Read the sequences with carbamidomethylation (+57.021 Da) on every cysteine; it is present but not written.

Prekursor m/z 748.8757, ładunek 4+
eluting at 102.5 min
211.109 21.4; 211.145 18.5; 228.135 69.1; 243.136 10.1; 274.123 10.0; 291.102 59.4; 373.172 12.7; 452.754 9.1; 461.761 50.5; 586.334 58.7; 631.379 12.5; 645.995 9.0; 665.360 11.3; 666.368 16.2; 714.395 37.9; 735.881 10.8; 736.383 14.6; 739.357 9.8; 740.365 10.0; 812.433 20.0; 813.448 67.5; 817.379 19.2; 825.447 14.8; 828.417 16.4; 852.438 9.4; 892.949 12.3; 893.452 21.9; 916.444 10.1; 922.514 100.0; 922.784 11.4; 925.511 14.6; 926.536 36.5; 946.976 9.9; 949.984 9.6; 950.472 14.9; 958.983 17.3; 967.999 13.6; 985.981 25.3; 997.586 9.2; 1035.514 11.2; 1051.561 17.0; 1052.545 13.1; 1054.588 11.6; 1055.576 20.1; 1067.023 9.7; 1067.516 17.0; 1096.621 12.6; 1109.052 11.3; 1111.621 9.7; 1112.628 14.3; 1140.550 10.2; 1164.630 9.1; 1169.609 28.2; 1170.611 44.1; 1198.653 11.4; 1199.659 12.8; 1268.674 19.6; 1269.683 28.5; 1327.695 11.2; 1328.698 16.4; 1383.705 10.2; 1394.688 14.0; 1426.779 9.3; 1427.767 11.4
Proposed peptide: VQSGLDLFSM(+15.99)LLEQNDLEPGHTELLR and a sodium ion in place of a proton (+21.982 Da), position not fixed by the fragments
Confidence in the match: uncertain, 40%
Neutral mass: 2991.474 Da
Peak annotations:
  211.109 b2-NH3
  228.135 b2
  373.172 internal SGLD
  452.754 y8-H2O 2+
  461.761 y8 2+
  631.379 y5
  825.447 y7
  893.452 y15 2+
  922.514 y8
  949.984 y16 2+
  1051.561 y9
  1067.023 y18 2+
  1067.516 y18 2+ M+1
  1140.550 y19 2+
  1164.630 y10

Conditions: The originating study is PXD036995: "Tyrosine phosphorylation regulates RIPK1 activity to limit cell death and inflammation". This one is from Homo sapiens. Enzymatic digestion was performed using trypsin. Instrument and fragmentation method: Orbitrap Fusion, HCD.